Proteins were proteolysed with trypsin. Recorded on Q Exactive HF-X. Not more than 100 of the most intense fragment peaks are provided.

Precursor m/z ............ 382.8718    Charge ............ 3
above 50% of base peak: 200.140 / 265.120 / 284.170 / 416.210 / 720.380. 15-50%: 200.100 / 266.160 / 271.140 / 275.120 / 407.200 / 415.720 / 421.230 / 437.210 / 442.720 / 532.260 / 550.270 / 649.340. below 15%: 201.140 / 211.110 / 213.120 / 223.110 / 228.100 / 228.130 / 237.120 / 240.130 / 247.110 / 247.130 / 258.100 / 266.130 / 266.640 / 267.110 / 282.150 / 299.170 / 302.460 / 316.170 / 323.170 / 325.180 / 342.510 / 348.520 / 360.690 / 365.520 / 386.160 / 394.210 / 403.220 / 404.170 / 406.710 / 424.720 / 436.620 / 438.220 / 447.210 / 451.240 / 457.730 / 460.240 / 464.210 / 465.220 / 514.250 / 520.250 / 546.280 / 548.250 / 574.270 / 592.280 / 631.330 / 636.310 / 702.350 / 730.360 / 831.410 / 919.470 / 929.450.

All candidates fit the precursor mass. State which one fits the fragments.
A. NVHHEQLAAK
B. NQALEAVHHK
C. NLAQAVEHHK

C (NLAQAVEHHK).

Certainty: 0.99
Fragment matches: int AQ = 200.100; a2 = 200.140; b2-NH3 = 211.110; b2 = 228.130; y2-H2O = 266.160; int EH = 267.110; int AQA = 271.140; y2 = 284.170; b3 = 299.170; y5-H2O++ = 316.170; y6++ = 360.690; y3-H2O = 403.220; y7-H2O++ = 415.720; y7-NH3++ = 416.210; y3 = 421.230; y7++ = 424.720; int AVEH = 437.210; y8-H2O++ = 451.240; y8++ = 460.240; y4-H2O = 532.260; y4 = 550.270; y5-H2O = 631.330; y5 = 649.340; y6 = 720.380; y7-NH3 = 831.410; y8 = 919.470